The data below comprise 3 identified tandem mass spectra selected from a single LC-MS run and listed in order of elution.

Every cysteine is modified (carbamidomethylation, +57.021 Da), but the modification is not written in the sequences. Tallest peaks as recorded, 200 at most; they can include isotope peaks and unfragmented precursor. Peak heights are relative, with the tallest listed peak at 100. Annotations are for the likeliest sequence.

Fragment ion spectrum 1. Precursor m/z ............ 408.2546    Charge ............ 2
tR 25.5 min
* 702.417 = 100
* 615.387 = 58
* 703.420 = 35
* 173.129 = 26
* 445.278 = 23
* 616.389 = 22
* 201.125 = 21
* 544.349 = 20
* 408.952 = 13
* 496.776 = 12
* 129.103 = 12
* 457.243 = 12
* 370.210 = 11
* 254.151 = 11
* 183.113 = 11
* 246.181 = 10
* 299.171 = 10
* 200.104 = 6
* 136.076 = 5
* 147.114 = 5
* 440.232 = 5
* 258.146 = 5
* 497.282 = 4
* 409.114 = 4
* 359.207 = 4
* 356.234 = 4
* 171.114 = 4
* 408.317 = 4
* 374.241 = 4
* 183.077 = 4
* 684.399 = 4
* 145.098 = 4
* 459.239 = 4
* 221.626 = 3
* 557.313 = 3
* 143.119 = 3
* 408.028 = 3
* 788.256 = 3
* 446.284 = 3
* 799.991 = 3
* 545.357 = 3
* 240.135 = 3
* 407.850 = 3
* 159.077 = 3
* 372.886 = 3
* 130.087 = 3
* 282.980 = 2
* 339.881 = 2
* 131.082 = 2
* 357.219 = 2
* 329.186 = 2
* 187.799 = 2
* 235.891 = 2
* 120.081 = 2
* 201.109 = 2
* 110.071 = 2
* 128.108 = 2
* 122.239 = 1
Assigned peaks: 702.417 y(7), 615.387 y(6), 703.420 y(7) M+1, 173.129 a(2), 445.278 y(4), 616.389 y(6) M+1, 201.125 b(2), 544.349 y(5), 129.103 y(1)-H2O, 370.210 int. AVAQ, 254.151 b(3)-H2O, 183.113 b(2)-H2O, 246.181 y(2), 299.171 int. VAQ, 200.104 int. AQ, 147.114 y(1), 258.146 int. SAV, 356.234 y(3)-H2O, 171.114 int. AV, 374.241 y(3), 143.119 int. AV-CO, 446.284 y(4) M+1, 545.357 y(5) M+1, 240.135 int. SAV-H2O, 159.077 int. SA, 130.087 y(1)-NH3, 131.082 int. SA-CO, 357.219 y(3)-NH3, 329.186 int. SAVA, 201.109 int. AQ M+1
Best hit: ISAVAQVK
Conf.: 99%
Modified residues: none; Calculated mass: 814.4913 Da; Residues the ladder does not order: none

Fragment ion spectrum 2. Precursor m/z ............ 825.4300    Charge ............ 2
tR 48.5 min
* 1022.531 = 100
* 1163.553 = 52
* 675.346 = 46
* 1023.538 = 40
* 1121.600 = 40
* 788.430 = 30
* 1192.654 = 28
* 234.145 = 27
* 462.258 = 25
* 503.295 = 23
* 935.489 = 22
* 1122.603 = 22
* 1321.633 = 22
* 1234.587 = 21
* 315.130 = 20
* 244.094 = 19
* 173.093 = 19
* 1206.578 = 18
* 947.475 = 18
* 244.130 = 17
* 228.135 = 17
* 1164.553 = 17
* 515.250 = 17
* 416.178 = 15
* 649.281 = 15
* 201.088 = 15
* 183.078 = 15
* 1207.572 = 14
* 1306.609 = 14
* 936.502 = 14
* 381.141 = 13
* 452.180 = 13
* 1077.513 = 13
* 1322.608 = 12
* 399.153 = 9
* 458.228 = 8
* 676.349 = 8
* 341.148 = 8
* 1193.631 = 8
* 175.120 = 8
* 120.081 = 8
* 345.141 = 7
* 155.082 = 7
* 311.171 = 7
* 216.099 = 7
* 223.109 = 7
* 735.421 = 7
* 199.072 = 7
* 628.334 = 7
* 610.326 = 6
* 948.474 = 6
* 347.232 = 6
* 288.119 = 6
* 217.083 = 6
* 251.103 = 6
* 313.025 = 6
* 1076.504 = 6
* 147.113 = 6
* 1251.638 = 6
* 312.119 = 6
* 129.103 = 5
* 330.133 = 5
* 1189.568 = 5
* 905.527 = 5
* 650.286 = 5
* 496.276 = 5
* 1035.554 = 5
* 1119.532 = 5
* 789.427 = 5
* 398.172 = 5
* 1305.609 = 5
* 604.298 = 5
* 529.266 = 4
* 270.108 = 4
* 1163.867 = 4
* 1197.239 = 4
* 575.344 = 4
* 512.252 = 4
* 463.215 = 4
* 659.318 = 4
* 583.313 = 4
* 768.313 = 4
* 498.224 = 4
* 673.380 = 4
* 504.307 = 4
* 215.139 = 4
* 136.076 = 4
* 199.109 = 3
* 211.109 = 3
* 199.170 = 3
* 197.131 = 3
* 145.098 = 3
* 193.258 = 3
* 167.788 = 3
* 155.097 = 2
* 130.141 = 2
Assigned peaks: 1022.531 y(9), 675.346 y(6), 1023.538 y(9) M+1, 1121.600 y(10), 788.430 y(7), 503.295 y(4), 1122.603 y(10) M+1, 315.130 int. NEA, 416.178 int. TNEA, 458.228 b(4), 676.349 y(6) M+1, 175.120 y(1), 120.081 imm(F), 345.141 int. TNE, 311.171 b(3)-H2O, 628.334 b(6), 610.326 b(6)-H2O, 789.427 y(7) M+1, 529.266 b(5), 215.139 b(2), 197.131 b(2)-H2O
Best hit: ITNEAVSFLGDSLQR
Conf.: 99%
Modified residues: none; Calculated mass: 1648.8420 Da; Residues the ladder does not order: I1-T2, N3-E4, S7-F8, G10-D11, S12-Q14

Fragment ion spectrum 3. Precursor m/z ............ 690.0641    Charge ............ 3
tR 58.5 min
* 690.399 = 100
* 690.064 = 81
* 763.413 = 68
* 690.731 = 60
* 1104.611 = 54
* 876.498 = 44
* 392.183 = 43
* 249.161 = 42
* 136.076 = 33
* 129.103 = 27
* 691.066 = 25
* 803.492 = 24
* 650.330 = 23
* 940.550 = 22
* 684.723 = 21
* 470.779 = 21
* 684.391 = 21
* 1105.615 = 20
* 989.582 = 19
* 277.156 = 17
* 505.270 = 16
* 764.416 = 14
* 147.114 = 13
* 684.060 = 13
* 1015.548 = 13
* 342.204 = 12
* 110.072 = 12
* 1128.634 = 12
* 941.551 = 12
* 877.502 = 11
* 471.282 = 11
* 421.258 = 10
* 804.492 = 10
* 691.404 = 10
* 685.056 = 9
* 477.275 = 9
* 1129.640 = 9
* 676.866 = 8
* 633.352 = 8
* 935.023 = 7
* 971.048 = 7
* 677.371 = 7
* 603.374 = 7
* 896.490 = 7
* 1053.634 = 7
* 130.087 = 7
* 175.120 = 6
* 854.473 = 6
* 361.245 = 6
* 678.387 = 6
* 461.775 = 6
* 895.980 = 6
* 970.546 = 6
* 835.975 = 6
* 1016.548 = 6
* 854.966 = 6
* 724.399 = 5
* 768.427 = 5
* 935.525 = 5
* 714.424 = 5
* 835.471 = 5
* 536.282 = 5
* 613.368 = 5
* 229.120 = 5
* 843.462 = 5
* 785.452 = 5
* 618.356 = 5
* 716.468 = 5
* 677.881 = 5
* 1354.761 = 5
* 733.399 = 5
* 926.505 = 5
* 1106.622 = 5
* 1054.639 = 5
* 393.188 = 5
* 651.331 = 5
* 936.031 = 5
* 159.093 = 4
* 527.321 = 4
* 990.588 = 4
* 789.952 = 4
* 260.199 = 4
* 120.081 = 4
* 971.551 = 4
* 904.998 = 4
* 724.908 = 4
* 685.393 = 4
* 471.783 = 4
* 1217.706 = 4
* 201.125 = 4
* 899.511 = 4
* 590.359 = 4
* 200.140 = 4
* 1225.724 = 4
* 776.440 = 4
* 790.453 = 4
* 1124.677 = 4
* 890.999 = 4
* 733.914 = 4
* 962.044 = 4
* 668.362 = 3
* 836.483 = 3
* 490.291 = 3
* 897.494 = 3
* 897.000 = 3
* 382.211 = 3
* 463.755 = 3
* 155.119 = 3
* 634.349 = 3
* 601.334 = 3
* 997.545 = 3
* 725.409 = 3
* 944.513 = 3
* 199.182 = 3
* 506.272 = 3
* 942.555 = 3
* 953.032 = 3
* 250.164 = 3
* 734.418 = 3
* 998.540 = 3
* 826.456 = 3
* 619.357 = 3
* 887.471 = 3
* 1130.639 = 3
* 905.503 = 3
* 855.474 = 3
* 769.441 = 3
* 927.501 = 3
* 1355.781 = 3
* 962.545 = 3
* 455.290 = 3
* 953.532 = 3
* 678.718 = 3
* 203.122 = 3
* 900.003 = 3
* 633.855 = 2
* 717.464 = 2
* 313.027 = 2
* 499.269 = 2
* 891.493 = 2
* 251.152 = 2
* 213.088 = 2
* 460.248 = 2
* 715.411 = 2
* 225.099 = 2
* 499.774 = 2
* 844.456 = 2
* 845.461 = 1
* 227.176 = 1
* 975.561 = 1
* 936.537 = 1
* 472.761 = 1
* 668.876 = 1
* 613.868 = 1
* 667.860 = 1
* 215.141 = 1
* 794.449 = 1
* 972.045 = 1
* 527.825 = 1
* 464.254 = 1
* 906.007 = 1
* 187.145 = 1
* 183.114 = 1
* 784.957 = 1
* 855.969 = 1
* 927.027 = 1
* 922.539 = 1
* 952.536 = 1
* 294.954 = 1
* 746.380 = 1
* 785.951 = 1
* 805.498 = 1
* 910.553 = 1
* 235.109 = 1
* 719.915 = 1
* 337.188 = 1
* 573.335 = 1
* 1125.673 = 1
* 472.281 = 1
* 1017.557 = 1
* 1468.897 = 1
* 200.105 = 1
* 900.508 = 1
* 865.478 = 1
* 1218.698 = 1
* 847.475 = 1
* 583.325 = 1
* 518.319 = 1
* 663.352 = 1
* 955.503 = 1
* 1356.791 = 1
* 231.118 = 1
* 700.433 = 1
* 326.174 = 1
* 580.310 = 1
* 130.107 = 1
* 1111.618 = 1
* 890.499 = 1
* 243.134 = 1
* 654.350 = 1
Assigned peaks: 690.399 parent+++ M+1, 690.064 parent+++, 690.731 parent+++ M+2, 129.103 y(1)-H2O, 691.066 parent+++ M+3, 803.492 y(7), 940.550 y(8), 684.723 parent-NH3+++ M+1, 470.779 y(8)++, 684.391 parent-NH3+++, 147.114 y(1), 684.060 parent-H2O+++, 1015.548 b(10), 110.072 imm(H), 1128.634 b(11), 941.551 y(8) M+1, 471.282 y(8)++ M+1, 804.492 y(7) M+1, 685.056 parent-NH3+++ M+2, 1129.640 b(11) M+1, 676.866 b(13)++, 633.352 b(12)++, 935.023 y(17)++, 971.048 y(18)++ M+1, 677.371 b(13)++ M+1, 603.374 y(5), 896.490 b(17)-H2O++ M+1, 1053.634 y(9), 130.087 y(1)-NH3, 854.473 b(16)++, 361.245 y(3), 461.775 y(8)-H2O++, 895.980 b(17)-H2O++, 970.546 y(18)++, 835.975 y(15)++ M+1, 1016.548 b(10) M+1, 724.399 b(14)-H2O++, 935.525 y(17)++ M+1, 714.424 b(7), 835.471 y(15)++, 613.368 y(11)++, 843.462 b(8), 716.468 y(6), 1354.761 y(12), 733.399 b(14)++, 926.505 b(9)-H2O, 1054.639 y(9) M+1, 936.031 y(17)++ M+2, 527.321 y(9)++, 789.952 b(15)++, 260.199 y(2), 971.551 y(18)++ M+2, 904.998 b(17)++, 685.393 parent-NH3+++ M+3, 471.783 y(8)++ M+2, 201.125 int. SL, 899.511 y(16)++, 200.140 b(2), 1225.724 y(11), 776.440 y(14)-NH3++, 790.453 b(15)++ M+1, 1124.677 y(10), 890.999 y(16)-NH3++, 962.044 y(18)-NH3++, 668.362 b(13)-NH3++, 836.483 y(15)++ M+2, 490.291 y(4), 382.211 b(4)-NH3, 463.755 b(9)-H2O++, 601.334 b(6), 997.545 b(10)-H2O, 944.513 b(9), 199.182 int. LI-CO, 942.555 y(8) M+2, 953.032 b(18)-NH3++, 998.540 b(10)-H2O M+1, 1130.639 b(11) M+2, 905.503 b(17)++ M+1, 927.501 b(9)-H2O M+1, 962.545 y(18)-NH3++ M+1, 953.532 b(18)-NH3++ M+1, 633.855 b(12)++ M+1, 499.269 b(10)-H2O++, 891.493 y(16)-NH3++ M+1, 251.152 int. IH, 225.099 int. HS, 499.774 b(10)-H2O++ M+1, 227.176 int. LI, 936.537 y(17)++ M+3, 472.761 b(9)++, 668.876 y(12)-H2O++, 613.868 y(11)++ M+1, 667.860 b(13)-H2O++, 215.141 int. TI, 972.045 y(18)++ M+3, 527.825 y(9)++ M+1, 464.254 b(9)-H2O++ M+1, 906.007 b(17)++ M+2, 187.145 int. TI-CO, 183.114 b(2)-NH3, 784.957 y(14)++, 922.539 y(8)-H2O, 952.536 b(18)-H2O++, 805.498 y(7) M+2, 573.335 a(6), 1125.673 y(10) M+1, 472.281 y(4)-H2O, 1017.557 b(10) M+2, 200.105 int. AQ, 583.325 b(6)-H2O, 518.319 y(9)-H2O++, 130.107 y(1)-H2O M+1, 1111.618 b(11)-NH3, 890.499 y(16)-H2O++, 243.134 int. IE
Best hit: KAAQTTIETAIHSLIETLK
Conf.: 99%
Modified residues: none; Calculated mass: 2067.1576 Da; Residues the ladder does not order: none

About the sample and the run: Organism of origin: Homo sapiens. The fragments were produced by HCD.